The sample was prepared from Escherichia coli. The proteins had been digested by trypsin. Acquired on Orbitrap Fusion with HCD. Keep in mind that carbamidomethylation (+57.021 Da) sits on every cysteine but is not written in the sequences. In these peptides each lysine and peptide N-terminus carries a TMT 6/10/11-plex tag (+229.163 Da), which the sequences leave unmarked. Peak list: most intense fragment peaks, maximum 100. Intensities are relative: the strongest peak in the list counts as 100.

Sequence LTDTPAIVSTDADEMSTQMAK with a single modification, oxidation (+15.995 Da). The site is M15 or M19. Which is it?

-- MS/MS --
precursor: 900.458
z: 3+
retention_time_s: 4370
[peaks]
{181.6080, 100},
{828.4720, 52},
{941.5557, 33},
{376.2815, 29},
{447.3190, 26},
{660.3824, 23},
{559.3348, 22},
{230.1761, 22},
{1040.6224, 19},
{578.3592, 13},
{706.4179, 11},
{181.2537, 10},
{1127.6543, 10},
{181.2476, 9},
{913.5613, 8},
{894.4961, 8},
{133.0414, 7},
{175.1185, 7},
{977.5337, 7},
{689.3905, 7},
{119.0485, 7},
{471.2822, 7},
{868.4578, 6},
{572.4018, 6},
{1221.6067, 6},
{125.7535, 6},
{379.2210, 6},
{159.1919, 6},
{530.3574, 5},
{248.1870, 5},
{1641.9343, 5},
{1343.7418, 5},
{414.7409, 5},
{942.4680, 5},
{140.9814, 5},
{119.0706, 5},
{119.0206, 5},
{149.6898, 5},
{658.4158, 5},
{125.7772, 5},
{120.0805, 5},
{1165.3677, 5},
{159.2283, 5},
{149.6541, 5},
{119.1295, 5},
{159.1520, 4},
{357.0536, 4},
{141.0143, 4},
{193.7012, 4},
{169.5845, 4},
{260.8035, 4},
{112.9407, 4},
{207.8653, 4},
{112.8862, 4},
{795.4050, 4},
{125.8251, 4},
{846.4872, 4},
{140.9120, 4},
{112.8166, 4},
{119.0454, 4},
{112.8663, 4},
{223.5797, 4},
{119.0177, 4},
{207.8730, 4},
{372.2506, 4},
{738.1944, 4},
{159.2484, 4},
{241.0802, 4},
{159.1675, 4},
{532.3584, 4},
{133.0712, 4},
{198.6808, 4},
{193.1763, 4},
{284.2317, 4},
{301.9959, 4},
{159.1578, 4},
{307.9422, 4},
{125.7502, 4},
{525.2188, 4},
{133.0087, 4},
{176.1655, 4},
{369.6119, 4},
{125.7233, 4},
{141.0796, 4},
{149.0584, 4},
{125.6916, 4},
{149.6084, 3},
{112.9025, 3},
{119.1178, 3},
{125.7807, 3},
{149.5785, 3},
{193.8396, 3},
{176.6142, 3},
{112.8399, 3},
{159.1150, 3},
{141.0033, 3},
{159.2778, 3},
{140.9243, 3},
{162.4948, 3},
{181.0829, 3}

The residue carrying it is M15: LTDTPAIVSTDADEM(ox)STQMAK. Fits M15, not M19: y3 at 578.3592, y4 at 706.4179 and y6 at 894.4961.

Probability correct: 99%
Interpreted peaks: 376.2815: y1; 447.3190: y2; 559.3348: b3; 578.3592: y3; 660.3824: b4; 689.3905: y4-NH3; 706.4179: y4; 828.4720: b6; 894.4961: y6; 913.5613: a7; 941.5557: b7; 977.5337: y7-CH4SO; 1040.6224: b8; 1127.6543: b9; 1221.6067: y9-CH4SO; 1343.7418: b11